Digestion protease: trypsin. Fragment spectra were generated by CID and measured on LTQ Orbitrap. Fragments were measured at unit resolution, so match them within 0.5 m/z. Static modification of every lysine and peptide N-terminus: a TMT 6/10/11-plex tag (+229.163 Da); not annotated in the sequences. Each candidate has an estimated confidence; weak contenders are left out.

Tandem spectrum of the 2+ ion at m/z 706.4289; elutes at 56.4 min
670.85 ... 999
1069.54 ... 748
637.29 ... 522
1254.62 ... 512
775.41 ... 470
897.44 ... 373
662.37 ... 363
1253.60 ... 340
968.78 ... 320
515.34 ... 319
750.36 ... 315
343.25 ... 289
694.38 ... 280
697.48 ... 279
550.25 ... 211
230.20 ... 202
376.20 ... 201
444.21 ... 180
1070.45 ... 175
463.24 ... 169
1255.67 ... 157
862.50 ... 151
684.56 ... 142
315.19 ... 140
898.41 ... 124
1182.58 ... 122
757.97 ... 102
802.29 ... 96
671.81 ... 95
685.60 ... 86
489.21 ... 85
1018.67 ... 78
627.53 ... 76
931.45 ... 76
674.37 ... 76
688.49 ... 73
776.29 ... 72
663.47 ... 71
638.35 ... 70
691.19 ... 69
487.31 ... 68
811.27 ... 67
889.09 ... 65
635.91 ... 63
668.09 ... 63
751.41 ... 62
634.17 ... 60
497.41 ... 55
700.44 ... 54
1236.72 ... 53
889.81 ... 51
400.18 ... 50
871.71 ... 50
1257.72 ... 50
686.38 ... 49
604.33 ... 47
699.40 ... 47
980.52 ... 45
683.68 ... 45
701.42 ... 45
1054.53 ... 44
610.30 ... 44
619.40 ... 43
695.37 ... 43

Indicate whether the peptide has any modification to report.
No modification to report.

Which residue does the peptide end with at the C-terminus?
Lysine, written K.

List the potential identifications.
ITAFLSSSK 99%

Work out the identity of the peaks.
315.19 is a1; 343.25 is b1; 376.20 is y1; 444.21 is b2; 463.24 is y2; 487.31 is a3; 497.41 is b3-H2O; 515.34 is b3; 550.25 is y3; 619.40 is y4-H2O; 637.29 is y4; 638.35 is y4 iso1; 662.37 is b4; 663.47 is b4 iso1; 697.48 is precursor-H2O^2; 750.36 is y5; 751.41 is y5 iso1; 775.41 is b5; 776.29 is b5 iso1; 862.50 is b6; 897.44 is y6; 898.41 is y6 iso1; 931.45 is b7-H2O; 1069.54 is y8; 1070.45 is y8 iso1

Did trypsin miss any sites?
No.